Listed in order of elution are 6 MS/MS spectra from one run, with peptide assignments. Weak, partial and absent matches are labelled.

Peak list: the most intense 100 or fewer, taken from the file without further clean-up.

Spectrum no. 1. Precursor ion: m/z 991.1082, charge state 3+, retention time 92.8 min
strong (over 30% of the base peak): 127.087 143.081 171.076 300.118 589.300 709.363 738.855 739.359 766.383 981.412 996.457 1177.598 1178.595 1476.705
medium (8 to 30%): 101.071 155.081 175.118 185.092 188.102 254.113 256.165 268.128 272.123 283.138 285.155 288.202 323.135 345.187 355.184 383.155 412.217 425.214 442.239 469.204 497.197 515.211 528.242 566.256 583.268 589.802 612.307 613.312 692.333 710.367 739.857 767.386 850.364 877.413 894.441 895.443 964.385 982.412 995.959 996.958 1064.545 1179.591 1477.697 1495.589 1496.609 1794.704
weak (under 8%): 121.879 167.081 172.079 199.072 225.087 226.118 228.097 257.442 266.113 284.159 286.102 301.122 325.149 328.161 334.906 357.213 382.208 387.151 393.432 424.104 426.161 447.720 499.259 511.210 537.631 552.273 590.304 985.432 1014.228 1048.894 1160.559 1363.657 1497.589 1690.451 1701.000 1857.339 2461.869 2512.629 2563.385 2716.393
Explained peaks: 101.071 -> immonium Q, 127.087 -> a2, 143.081 -> int(P(+15.99)G-CO), 155.081 -> b2, 171.076 -> int(P(+15.99)G), 172.079 -> int(P(+15.99)G) M+1, 175.118 -> y1, 185.092 -> int(AP(+15.99)), 226.118 -> int(PQ), 254.113 -> int(P(+15.99)GT-H2O), 266.113 -> b3-NH3, 268.128 -> int(GPP(+15.99)), 272.123 -> int(P(+15.99)GT), 283.138 -> b3, 284.159 -> int(P(+15.99)GI), 286.102 -> int(P(+15.99)GD), 300.118 -> int(P(+15.99)GE), 301.122 -> int(P(+15.99)GE) M+1, 323.135 -> b4-NH3, 325.149 -> int(GPP(+15.99)G), 328.161 -> y3-NH3, 345.187 -> y3, 355.184 -> y7²⁺, 383.155 -> int(PP(+15.99)GD), 387.151 -> int(P(+15.99)GTD), 412.217 -> int(P(+15.99)GIQ), 425.214 -> y4-NH3, 442.239 -> y4, 447.720 -> y9²⁺, 499.259 -> y5, 511.210 -> int(PP(+15.99)GDAG), 515.211 -> int(P(+15.99)GTDGA), 583.268 -> int(P(+15.99)GEP(+15.99)GI), 589.300 -> y12²⁺, 589.802 -> y12²⁺ M+1, 590.304 -> y12²⁺ M+2, 612.307 -> y6, 613.312 -> y6 M+1, 692.333 -> y7-NH3, 709.363 -> y7, 710.367 -> y7 M+1, 738.855 -> y15²⁺, 739.359 -> y15²⁺ M+1, 739.857 -> y15²⁺ M+2, 766.383 -> y8, 767.386 -> y8 M+1, 850.364 -> b10, 877.413 -> y9-NH3, 894.441 -> y9, 895.443 -> y9 M+1, 964.385 -> b11-NH3, 981.412 -> b11, 982.412 -> b11 M+1, 985.432 -> precursor-NH3³⁺, 995.959 -> y21²⁺, 996.457 -> y21²⁺ M+1, 996.958 -> y21²⁺ M+2, 1064.545 -> y11, 1160.559 -> y12-NH3, 1177.598 -> y12, 1178.595 -> y12 M+1, 1179.591 -> y12 M+2, 1363.657 -> y14, 1476.705 -> y15, 1477.697 -> y15 M+1, 1495.589 -> b17, 1794.704 -> b20
Proposed sequence: GPQGPP(+15.99)GDAGMP(+15.99)GTDGAP(+15.99)GEP(+15.99)GIQGPP(+15.99)GPP(+15.99)GR, leaning
Observed mass: 2970.303 Da

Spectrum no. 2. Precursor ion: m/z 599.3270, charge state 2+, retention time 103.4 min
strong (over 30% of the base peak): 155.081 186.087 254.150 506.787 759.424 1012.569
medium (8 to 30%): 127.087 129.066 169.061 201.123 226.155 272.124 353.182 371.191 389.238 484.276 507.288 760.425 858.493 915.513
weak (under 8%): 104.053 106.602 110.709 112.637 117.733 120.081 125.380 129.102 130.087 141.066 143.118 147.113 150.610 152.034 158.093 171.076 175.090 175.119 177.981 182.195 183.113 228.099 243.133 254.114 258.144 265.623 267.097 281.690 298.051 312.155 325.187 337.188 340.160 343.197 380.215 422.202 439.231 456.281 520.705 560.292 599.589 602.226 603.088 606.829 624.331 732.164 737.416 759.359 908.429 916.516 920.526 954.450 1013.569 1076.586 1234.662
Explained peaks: 127.087 -> int(PG-CO), 129.102 -> y1-H2O, 130.087 -> y1-NH3, 147.113 -> y1, 155.081 -> int(PG), 158.093 -> a2, 169.061 -> b2-NH3, 171.076 -> int(P(+15.99)G), 183.113 -> int(TV-H2O), 186.087 -> b2, 201.123 -> int(TV), 243.133 -> int(IE), 254.114 -> int(P(+15.99)GT-H2O), 254.150 -> int(PGV), 258.144 -> y2-H2O, 272.124 -> int(P(+15.99)GT), 340.160 -> b4, 371.191 -> int(VP(+15.99)GT), 380.215 -> y7²⁺, 389.238 -> y3, 422.202 -> b5-NH3, 439.231 -> b5, 484.276 -> int(P(+15.99)GTVI), 506.787 -> y10²⁺, 507.288 -> y10²⁺ M+1, 759.424 -> y7, 760.425 -> y7 M+1, 858.493 -> y8, 915.513 -> y9, 916.516 -> y9 M+1, 1012.569 -> y10, 1013.569 -> y10 M+1
Proposed sequence: GQPGVP(+15.99)GTVIEK, leaning
Observed mass: 1196.639 Da

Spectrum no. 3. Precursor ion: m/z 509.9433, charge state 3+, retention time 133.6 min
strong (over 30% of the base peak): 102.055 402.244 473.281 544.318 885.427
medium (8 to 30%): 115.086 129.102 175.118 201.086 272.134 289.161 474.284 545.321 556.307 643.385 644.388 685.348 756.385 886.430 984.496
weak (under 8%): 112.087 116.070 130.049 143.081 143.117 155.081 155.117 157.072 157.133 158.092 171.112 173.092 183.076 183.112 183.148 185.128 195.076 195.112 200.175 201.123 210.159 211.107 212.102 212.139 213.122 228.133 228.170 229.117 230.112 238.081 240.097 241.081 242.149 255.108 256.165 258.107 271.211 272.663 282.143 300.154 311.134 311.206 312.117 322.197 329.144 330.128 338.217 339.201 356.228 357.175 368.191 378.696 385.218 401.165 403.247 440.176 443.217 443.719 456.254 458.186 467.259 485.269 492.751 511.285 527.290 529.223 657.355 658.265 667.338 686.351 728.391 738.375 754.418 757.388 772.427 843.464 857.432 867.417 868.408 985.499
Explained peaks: 102.055 -> immonium E, 112.087 -> immonium R-NH3, 115.086 -> int(AA-CO), 143.081 -> int(AA), 143.117 -> int(VA-CO), 155.081 -> int(Q(-17.03)A-CO), 157.133 -> int(AL-CO), 158.092 -> y1-NH3, 171.112 -> int(VA), 173.092 -> int(AE-CO), 175.118 -> y1, 183.076 -> int(Q(-17.03)A), 185.128 -> int(AL), 201.086 -> int(AE), 201.123 -> int(EV-CO), 211.107 -> int(EV-H2O), 228.133 -> int(LN), 229.117 -> int(EV), 242.149 -> int(VAA), 256.165 -> int(AAL), 272.134 -> y2-NH3, 272.663 -> y5²⁺, 282.143 -> int(AEV-H2O), 289.161 -> y2, 300.154 -> int(AEV), 312.117 -> int(Q(-17.03)AE), 322.197 -> y6²⁺, 330.128 -> int(EAE), 356.228 -> b3-H2O, 385.218 -> y3-NH3, 401.165 -> int(AEAE), 402.244 -> y3, 403.247 -> y3 M+1, 456.254 -> y4-NH3, 467.259 -> b4-H2O, 473.281 -> y4, 474.284 -> y4 M+1, 485.269 -> b4, 527.290 -> y5-NH3, 544.318 -> y5, 545.321 -> y5 M+1, 556.307 -> b5, 643.385 -> y6, 644.388 -> y6 M+1, 657.355 -> a6, 667.338 -> b6-H2O, 685.348 -> b6, 686.351 -> b6 M+1, 728.391 -> a7, 738.375 -> b7-H2O, 754.418 -> y7-H2O, 756.385 -> b7, 757.388 -> b7 M+1, 772.427 -> y7, 843.464 -> y8, 857.432 -> a8, 867.417 -> b8-H2O, 868.408 -> b8-NH3, 885.427 -> b8, 886.430 -> b8 M+1, 984.496 -> b9, 985.499 -> b9 M+1
Proposed sequence: ILFQ(-17.03)AEAEVAALNR, leaning
Observed mass: 1526.808 Da

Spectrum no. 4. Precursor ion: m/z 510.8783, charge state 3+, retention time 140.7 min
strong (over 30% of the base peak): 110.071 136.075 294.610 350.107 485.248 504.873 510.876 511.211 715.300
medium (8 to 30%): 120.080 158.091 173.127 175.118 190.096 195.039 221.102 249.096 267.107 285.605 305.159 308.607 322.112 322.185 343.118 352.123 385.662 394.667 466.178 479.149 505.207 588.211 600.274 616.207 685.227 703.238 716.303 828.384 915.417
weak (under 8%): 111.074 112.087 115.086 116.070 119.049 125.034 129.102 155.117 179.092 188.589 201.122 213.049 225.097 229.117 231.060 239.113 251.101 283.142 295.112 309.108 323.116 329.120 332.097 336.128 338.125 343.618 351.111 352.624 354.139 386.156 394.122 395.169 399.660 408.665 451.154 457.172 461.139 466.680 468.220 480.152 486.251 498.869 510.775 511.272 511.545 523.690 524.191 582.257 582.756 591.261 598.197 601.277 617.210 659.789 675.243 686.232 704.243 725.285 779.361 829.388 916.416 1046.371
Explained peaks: 110.071 -> immonium H, 111.074 -> immonium H M+1, 112.087 -> immonium R-NH3, 120.080 -> immonium F, 136.075 -> immonium Y, 158.091 -> y1-NH3, 173.127 -> int(SL-CO), 175.118 -> y1, 195.039 -> b2-H2O, 201.122 -> int(SL), 213.049 -> b2, 225.097 -> int(HS), 229.117 -> int(LD), 231.060 -> int(DD), 239.113 -> int(HE-CO), 249.096 -> int(HE-H2O), 267.107 -> int(HE), 305.159 -> y2-NH3, 308.607 -> b5²⁺, 309.108 -> b5²⁺ M+1, 322.112 -> a3, 322.185 -> y2, 323.116 -> a3 M+1, 332.097 -> b3-H2O, 336.128 -> int(EHS-H2O), 343.118 -> b6-H2O²⁺, 343.618 -> b6-H2O²⁺ M+1, 350.107 -> b3, 351.111 -> b3 M+1, 352.123 -> b6²⁺, 352.624 -> b6²⁺ M+1, 354.139 -> int(EHS), 394.122 -> int(DDY), 399.660 -> b7-H2O²⁺, 408.665 -> b7²⁺, 451.154 -> a4, 457.172 -> b8-H2O²⁺, 461.139 -> b4-H2O, 466.178 -> b8²⁺, 466.680 -> b8²⁺ M+1, 468.220 -> y3-NH3, 479.149 -> b4, 480.152 -> b4 M+1, 485.248 -> y3, 486.251 -> y3 M+1, 504.873 -> precursor-H2O³⁺, 505.207 -> precursor-H2O³⁺ M+1, 510.876 -> precursor³⁺, 511.211 -> precursor³⁺ M+1, 511.545 -> precursor³⁺ M+2, 523.690 -> b9²⁺, 524.191 -> b9²⁺ M+1, 588.211 -> a5, 591.261 -> y9²⁺, 598.197 -> b5-H2O, 600.274 -> y4, 601.277 -> y4 M+1, 616.207 -> b5, 617.210 -> b5 M+1, 659.789 -> y10²⁺, 675.243 -> a6, 685.227 -> b6-H2O, 686.232 -> b6-H2O M+1, 703.238 -> b6, 704.243 -> b6 M+1, 715.300 -> y5, 716.303 -> y5 M+1, 828.384 -> y6, 829.388 -> y6 M+1, 915.417 -> y7, 916.416 -> y7 M+1, 1046.371 -> b9
Proposed sequence: DN(-17.03)HEHSLDDYFR, leaning
Observed mass: 1529.613 Da

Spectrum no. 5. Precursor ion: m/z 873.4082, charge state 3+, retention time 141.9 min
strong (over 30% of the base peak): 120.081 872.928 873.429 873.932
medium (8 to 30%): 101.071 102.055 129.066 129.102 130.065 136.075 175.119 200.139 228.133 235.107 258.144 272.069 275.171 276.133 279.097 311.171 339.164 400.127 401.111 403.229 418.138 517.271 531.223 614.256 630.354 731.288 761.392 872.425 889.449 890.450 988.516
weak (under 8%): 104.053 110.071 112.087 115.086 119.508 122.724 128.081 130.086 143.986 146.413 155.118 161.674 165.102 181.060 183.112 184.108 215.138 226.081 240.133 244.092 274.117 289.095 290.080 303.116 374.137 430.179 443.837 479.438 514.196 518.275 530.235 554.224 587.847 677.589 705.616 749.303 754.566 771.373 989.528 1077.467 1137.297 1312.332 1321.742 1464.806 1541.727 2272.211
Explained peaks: 101.071 -> a1, 102.055 -> immonium E, 104.053 -> immonium M, 120.081 -> immonium F, 129.066 -> int(GA), 129.102 -> y1-H2O, 130.086 -> y1-NH3, 136.075 -> immonium Y, 200.139 -> int(QV-CO), 215.138 -> int(IT), 228.133 -> int(QV), 244.092 -> int(N(+0.98)Q), 258.144 -> y2-NH3, 272.069 -> b2-NH3, 275.171 -> y2, 276.133 -> int(FQ), 279.097 -> int(YD), 289.095 -> b2, 290.080 -> int(C(+57.02)E), 400.127 -> b3-H2O, 401.111 -> b3-NH3, 403.229 -> y4, 418.138 -> b3, 514.196 -> b4-NH3, 517.271 -> y5, 518.275 -> y5 M+1, 531.223 -> b4, 554.224 -> int(YDFQ), 614.256 -> b5-H2O, 630.354 -> y6, 761.392 -> y7, 771.373 -> y13²⁺, 889.449 -> y8, 890.450 -> y8 M+1, 988.516 -> y9, 989.528 -> y9 M+1, 1541.727 -> y13
Proposed sequence: QC(+57.02)EITN(+0.98)QTVYDFQVQMLNGAQK as its M+2 isotope, leaning; or QC(+57.02)EITNQ(+0.98)TVYDFQVQMLNGAQK as its M+2 isotope, doubtful
Observed mass: 2617.203 Da (M+2 peak)

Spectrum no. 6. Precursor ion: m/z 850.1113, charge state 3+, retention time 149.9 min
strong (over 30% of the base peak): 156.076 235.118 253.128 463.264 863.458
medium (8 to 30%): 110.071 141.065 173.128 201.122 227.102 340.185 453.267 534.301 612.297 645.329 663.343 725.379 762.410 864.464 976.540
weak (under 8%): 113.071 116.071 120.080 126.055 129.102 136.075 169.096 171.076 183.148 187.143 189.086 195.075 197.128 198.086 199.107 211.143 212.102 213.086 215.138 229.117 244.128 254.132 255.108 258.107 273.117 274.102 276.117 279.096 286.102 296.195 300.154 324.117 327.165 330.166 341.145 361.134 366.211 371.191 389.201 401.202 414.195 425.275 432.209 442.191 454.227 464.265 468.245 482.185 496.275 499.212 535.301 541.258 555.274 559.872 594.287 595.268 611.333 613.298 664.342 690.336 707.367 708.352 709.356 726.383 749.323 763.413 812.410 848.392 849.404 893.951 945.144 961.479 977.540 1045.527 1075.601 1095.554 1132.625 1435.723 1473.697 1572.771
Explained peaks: 110.071 -> immonium H, 141.065 -> b2-H2O, 156.076 -> y1, 169.096 -> int(AP), 171.076 -> int(ST-H2O), 173.128 -> int(IS-CO), 183.148 -> int(PL-CO), 187.143 -> int(TL-CO), 189.086 -> int(ST), 197.128 -> int(TL-H2O), 199.107 -> int(PE-CO), 201.122 -> int(IS), 211.143 -> int(PL), 212.102 -> int(NP), 215.138 -> int(TL), 227.102 -> int(PE), 229.117 -> int(VE), 235.118 -> y2-H2O, 253.128 -> y2, 254.132 -> y2 M+1, 255.108 -> b3-H2O, 258.107 -> int(SST-H2O), 273.117 -> b3, 274.102 -> int(TDG), 276.117 -> int(SST), 300.154 -> int(VEA), 330.166 -> int(TVE), 340.185 -> int(PEL), 341.145 -> int(NPE), 361.134 -> int(STDG), 366.211 -> y3, 389.201 -> int(ISST), 401.202 -> int(TVEA), 442.191 -> int(TNPE), 453.267 -> int(PELI), 454.227 -> int(NPEL), 463.264 -> y4, 464.265 -> y4 M+1, 482.185 -> b5-NH3, 499.212 -> b5, 534.301 -> y5, 535.301 -> y5 M+1, 594.287 -> b6-H2O, 595.268 -> b6-NH3, 612.297 -> b6, 613.298 -> b6 M+1, 645.329 -> y6-H2O, 663.343 -> y6, 664.342 -> y6 M+1, 707.367 -> b7-H2O, 708.352 -> b7-NH3, 709.356 -> b7-NH3 M+1, 725.379 -> b7, 726.383 -> b7 M+1, 762.410 -> y7, 763.413 -> y7 M+1, 812.410 -> b8, 863.458 -> y8, 864.464 -> y8 M+1, 976.540 -> y9, 977.540 -> y9 M+1, 1075.601 -> y10, 1095.554 -> b11-H2O, 1132.625 -> y11, 1435.723 -> y14, 1473.697 -> b15, 1572.771 -> b16
Proposed sequence: GTNPELISSTLSTDGVLTVEAPLPH, confident
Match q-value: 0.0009
Observed mass: 2547.312 Da
Termini: one end was not made by the enzyme
Order not shown by the fragments: G1-N3, P4-E5, S9-L11, S12-D14

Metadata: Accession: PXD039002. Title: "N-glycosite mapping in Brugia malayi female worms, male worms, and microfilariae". The sample was prepared from Brugia malayi. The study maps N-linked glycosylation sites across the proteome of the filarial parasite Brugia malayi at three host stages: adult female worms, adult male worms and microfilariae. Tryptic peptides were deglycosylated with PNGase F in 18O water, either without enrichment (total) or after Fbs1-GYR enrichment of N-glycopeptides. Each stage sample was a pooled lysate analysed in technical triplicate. Experimental condition: material: whole worms; time: adult male; treatment: PNGase F deglycosylation in 18O water; extract: total tryptic peptides (no enrichment). Protease for the digest: trypsin. Mass spectrometer used: Q Exactive.